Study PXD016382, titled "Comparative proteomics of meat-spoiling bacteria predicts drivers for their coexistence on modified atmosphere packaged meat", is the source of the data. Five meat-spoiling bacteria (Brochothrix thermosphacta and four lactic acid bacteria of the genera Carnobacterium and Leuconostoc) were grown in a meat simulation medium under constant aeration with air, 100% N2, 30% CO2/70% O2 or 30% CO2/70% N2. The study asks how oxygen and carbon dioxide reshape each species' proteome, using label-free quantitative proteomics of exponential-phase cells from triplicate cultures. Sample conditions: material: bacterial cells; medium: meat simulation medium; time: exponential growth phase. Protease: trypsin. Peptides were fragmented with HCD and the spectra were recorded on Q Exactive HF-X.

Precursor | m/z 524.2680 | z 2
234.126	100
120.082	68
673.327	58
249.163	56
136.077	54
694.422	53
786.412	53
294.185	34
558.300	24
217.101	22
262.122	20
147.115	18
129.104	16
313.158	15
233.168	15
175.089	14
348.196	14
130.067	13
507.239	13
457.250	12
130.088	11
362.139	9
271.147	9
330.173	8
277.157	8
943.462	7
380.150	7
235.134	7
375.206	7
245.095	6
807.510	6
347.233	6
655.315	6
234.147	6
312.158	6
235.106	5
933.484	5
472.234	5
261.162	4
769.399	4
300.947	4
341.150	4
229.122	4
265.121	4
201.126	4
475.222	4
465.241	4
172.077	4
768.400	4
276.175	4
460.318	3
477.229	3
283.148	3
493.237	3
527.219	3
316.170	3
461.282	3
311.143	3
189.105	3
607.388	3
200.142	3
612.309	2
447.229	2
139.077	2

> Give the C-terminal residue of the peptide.
Lysine, symbol K.

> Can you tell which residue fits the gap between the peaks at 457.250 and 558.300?
Gap of 101.050 observed, consistent with residue mass 101.048 for threonine (T).

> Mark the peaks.
147.115 → y1 +K
294.185 → y2 +F
457.250 → y3 +Y
558.300 → y4 +T
673.327 → y5 +D
786.412 → y6 +I
933.484 → y7 +F
262.122 → b2 +NF
375.206 → b3 +I
129.104 → y1-H2O
130.088 → y1-NH3
276.175 → y2-H2O
277.157 → y2-NH3
655.315 → y5-H2O
768.400 → y6-H2O
245.095 → b2-NH3
234.126 → a2
201.126 → internal-ID-CO
229.122 → internal-ID
233.168 → internal-FI-CO
261.162 → internal-FI
265.121 → internal-TY
283.148 → internal-YF-CO
311.143 → internal-YF
312.158 → internal-IDT-H2O
330.173 → internal-IDT
362.139 → internal-DTY-H2O
380.150 → internal-DTY
493.237 → internal-IDTY
527.219 → internal-DTYF
120.082 → immonium F
136.077 → immonium Y

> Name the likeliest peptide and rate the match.
NFIDTYFK 0.99

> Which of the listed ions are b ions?
b2 and b3.